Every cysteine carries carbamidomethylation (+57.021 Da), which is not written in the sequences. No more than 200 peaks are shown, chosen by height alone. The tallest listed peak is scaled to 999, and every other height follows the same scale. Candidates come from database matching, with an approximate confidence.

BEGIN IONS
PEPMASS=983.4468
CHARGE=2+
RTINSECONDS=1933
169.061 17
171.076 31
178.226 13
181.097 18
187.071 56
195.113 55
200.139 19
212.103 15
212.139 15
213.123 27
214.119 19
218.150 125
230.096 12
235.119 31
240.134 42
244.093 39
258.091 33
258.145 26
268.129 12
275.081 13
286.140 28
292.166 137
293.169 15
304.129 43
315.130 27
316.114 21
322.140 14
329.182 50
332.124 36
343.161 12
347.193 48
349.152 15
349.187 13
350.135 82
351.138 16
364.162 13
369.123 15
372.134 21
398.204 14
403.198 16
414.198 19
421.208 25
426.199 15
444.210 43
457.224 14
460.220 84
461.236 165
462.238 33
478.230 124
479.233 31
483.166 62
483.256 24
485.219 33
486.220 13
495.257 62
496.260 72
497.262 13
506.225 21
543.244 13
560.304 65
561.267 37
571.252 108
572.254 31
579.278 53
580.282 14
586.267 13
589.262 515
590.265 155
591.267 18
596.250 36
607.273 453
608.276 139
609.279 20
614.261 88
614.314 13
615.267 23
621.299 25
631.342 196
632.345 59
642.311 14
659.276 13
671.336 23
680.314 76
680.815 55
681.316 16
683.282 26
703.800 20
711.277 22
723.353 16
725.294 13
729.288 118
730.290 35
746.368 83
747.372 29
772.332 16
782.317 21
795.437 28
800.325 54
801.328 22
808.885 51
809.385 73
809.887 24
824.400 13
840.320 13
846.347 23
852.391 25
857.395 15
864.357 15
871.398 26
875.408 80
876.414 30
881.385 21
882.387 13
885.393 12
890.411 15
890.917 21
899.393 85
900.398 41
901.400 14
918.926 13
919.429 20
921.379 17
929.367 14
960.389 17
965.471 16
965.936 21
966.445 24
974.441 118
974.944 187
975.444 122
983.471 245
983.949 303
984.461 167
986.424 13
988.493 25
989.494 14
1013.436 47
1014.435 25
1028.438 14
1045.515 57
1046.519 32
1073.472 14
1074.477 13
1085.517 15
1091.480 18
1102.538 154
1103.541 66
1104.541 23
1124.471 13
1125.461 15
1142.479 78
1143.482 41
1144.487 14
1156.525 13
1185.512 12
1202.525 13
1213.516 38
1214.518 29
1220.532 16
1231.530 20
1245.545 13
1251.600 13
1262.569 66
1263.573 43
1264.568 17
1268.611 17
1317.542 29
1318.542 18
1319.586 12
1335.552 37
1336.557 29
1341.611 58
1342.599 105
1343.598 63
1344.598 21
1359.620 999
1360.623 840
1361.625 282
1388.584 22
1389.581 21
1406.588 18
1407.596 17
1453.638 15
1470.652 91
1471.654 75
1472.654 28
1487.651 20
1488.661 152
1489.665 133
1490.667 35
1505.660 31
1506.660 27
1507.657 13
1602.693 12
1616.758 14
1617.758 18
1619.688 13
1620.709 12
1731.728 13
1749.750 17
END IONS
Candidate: EGYKEPCGGLEDAVNEAK, 99%
Chemical formula: C82H128N22O32S; Intensity explained: 75%; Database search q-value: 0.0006; Source protein: Collagen alpha-1(VI) chain (COL6A1, P12109); Taxon: Homo sapiens; Observed mass: 1964.879 Da
Peak assignments: 1359.620 (y13) | 1360.623 (y13 isotope) | 589.262 (b5-H2O) | 607.273 (b5) | 1361.625 (y13 2nd isotope) | 631.342 (y6) | 974.944 (precursor-H2O^2+ isotope) | 461.236 (y4) | 590.265 (b5-H2O isotope) | 1102.538 (y11) | 1488.661 (y14) | 608.276 (b5 isotope) | 292.166 (internal-YK) | 1489.665 (y14 isotope) | 218.150 (y2) | 478.230 (b4) | 975.444 (precursor-H2O^2+ 2nd isotope) | 974.441 (precursor-H2O^2+) | 1342.599 (y13-NH3) | 1470.652 (y14-H2O) | 614.261 (internal-PCGGLE) | 460.220 (b4-H2O) | 746.368 (y7) | 350.135 (b3) | 875.408 (y8) | 680.314 (y13^2+) | 1471.654 (y14-H2O isotope) | 809.385 (y15^2+ isotope) | 1262.569 (y12) | 1103.541 (y11 isotope) | 560.304 (y5) | 1343.598 (y13-NH3 isotope) | 632.345 (y6 isotope) | 1341.611 (y13-H2O) | 1045.515 (y10) | 187.071 (b2) | 680.815 (y13^2+ isotope) | 579.278 (a5) | 808.885 (y15^2+) | 329.182 (y3-H2O) | 347.193 (y3) | 444.210 (y4-NH3) | 1263.573 (y12 isotope) | 240.134 (internal-KE-H2O) | 244.093 (internal-NE) | 1335.552 (b12) | 332.124 (b3-H2O) | 1490.667 (y14 2nd isotope) | 462.238 (y4 isotope) | 485.219 (internal-PCGGL) | 258.091 (internal-PC) | 1046.519 (y10 isotope) | 1505.660 (b14) | 479.233 (b4 isotope) | 876.414 (y8 isotope) | 1317.542 (b12-H2O) | 747.372 (y7 isotope) | 1336.557 (b12 isotope) | 1472.654 (y14-H2O 2nd isotope) | 286.140 (internal-DAV) | 1506.660 (b14 isotope) | 315.130 (internal-NEA) | 258.145 (internal-KE) | 988.493 (y9) | 421.208 (internal-YKE) | 809.887 (y15^2+ 2nd isotope) | 1104.541 (y11 2nd isotope) | 615.267 (internal-PCGGLE isotope) | 846.347 (b7-H2O) | 1388.584 (b13-H2O) | 1344.598 (y13-NH3 2nd isotope) | 890.917 (y16^2+ isotope) | 316.114 (internal-EDA) | 372.134 (internal-PCGG) | 1389.581 (b13-H2O isotope) | 919.429 (y17^2+ isotope) | 609.279 (b5 2nd isotope) | 703.800 (b13^2+) | 1487.651 (b14-H2O) | 414.198 (internal-AVNE) | 200.139 (y2-H2O) | 214.119 (internal-VN) | 1617.758 (y15 isotope) | 1091.480 (b10) | 1406.588 (b13) | 591.267 (b5-H2O 2nd isotope) | 1318.542 (b12-H2O isotope) | 169.061 (b2-H2O) | 1407.596 (b13 isotope) | 1264.568 (y12 2nd isotope) | 960.389 (b9-H2O) | 921.379 (b8) | 403.198 (internal-YKE-H2O) | 1220.532 (b11) | 351.138 (b3 isotope) | 681.316 (y13^2+ 2nd isotope) | 857.395 (y8-H2O) | 890.411 (y16^2+) | 864.357 (b7) | 293.169 (internal-YK isotope) | 1085.517 (y11-NH3) | 1073.472 (b10-H2O) | 322.140 (a3) | 1616.758 (y15) | 580.282 (a5 isotope) | 989.494 (y9 isotope) | 659.276 (b12-H2O^2+) | 614.314 (y6-NH3) | 486.220 (internal-PCGGL isotope) | 1202.525 (b11-H2O) | 918.926 (y17^2+) | 1731.728 (b16-NH3) | 275.081 (internal-CGG) | 1619.688 (b15) | 1245.545 (y12-NH3) | 349.187 (internal-GYK) | 1074.477 (b10-H2O isotope) | 1507.657 (b14 2nd isotope) | 343.161 (internal-VNE) | 230.096 (internal-PC-CO)

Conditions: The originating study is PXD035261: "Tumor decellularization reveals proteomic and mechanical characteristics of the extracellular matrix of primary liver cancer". Sample: Homo sapiens. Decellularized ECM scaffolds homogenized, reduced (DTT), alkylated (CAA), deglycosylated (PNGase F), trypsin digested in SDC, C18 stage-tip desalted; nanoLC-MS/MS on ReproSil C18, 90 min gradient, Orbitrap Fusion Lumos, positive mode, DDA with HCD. Proteins were cut into peptides with trypsin. Recorded with HCD fragmentation (instrument: Orbitrap Fusion Lumos).